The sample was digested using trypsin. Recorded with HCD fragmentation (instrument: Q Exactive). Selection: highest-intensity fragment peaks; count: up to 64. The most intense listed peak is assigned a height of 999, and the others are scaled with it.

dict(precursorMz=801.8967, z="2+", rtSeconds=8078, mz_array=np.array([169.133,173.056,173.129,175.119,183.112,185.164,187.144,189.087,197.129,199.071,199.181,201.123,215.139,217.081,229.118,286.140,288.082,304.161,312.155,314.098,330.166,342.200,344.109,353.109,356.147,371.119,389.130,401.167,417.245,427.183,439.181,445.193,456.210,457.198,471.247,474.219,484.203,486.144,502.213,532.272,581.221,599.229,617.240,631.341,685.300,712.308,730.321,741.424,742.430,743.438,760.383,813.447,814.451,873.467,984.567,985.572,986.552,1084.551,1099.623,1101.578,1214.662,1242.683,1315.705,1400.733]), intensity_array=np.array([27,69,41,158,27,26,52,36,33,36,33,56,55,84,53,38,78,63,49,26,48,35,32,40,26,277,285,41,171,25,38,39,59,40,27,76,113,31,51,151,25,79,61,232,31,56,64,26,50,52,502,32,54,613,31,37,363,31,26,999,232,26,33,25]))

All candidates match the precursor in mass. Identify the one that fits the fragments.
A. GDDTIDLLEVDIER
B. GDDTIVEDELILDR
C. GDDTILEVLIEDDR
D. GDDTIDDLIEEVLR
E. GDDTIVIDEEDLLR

Answer: A
b and y ions matched in the spectrum: 17 for A, 10 for B, 9 for C, 10 for D and 8 for E.

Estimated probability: 99%
Fragment matches:
* 173.056 = b(2)+
* 175.119 = y(1)+
* 187.144 = internal TI-CO
* 189.087 = internal DT-CO
* 197.129 = internal TI-H2O
* 199.071 = internal DT-H2O
* 201.123 = internal ID-CO
* 215.139 = internal TI
* 217.081 = internal DT
* 229.118 = internal ID
* 288.082 = b(3)+
* 304.161 = y(2)+
* 312.155 = internal DTI-H2O
* 330.166 = internal DTI
* 342.200 = internal IDL
* 371.119 = b(4)-H2O+
* 389.130 = b(4)+
* 417.245 = y(3)+
* 445.193 = internal DDTI
* 471.247 = internal DLLE
* 474.219 = a(5)+
* 484.203 = b(5)-H2O+
* 502.213 = b(5)+
* 532.272 = y(4)+
* 599.229 = b(6)-H2O+
* 617.240 = b(6)+
* 631.341 = y(5)+
* 712.308 = b(7)-H2O+
* 730.321 = b(7)+
* 760.383 = y(6)+
* 873.467 = y(7)+
* 986.552 = y(8)+
* 1084.551 = y(9)-NH3+
* 1101.578 = y(9)+
* 1214.662 = y(10)+
* 1315.705 = y(11)+